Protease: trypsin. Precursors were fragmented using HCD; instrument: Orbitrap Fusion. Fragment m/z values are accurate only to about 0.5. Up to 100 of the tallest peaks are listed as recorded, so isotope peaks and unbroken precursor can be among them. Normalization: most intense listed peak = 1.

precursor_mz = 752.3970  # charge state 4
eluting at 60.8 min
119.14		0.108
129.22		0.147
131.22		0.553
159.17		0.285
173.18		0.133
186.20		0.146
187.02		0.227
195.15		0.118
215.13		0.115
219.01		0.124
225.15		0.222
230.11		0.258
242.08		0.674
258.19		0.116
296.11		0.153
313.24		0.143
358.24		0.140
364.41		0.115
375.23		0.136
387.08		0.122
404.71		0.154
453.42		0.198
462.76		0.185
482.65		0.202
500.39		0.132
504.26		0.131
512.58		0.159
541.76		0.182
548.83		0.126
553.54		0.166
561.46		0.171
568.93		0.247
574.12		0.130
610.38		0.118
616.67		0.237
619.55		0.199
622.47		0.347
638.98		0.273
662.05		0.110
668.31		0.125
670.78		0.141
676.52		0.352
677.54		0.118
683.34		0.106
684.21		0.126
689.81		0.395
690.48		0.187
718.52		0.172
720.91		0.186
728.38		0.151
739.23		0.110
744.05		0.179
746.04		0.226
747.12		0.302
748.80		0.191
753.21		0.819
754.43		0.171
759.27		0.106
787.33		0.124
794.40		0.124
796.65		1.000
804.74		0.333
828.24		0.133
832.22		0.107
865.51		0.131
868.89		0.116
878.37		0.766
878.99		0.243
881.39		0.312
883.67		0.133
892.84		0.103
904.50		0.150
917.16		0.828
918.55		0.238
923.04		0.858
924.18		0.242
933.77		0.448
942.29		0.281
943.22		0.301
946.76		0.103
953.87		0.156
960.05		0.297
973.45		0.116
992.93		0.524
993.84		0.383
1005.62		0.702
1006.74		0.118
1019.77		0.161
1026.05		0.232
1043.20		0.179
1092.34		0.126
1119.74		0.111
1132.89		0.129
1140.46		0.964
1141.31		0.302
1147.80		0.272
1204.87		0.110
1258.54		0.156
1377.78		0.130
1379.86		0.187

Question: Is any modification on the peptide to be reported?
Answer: No modifications to list.

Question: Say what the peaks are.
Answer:
y3 375.23
y5 619.55
y6 676.52
y7 804.74
y10 1147.80
y12 1377.78
y13²⁺ 746.04
y14²⁺ 796.65
y15²⁺ 878.37
y16²⁺ 942.29
y17²⁺ 992.93
y20²⁺ 1140.46
y21²⁺ 1204.87
b2 242.08
b3 313.24
b10²⁺ 512.58
b14²⁺ 759.27
y1-H2O 129.22
b5-H2O 453.42
b7 or y19³⁺ 728.38
y6 13C 677.54

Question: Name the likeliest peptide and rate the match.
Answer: LQATGKEPVVTQYTITEEDVKGPFVEK
Estimated probability: 0.99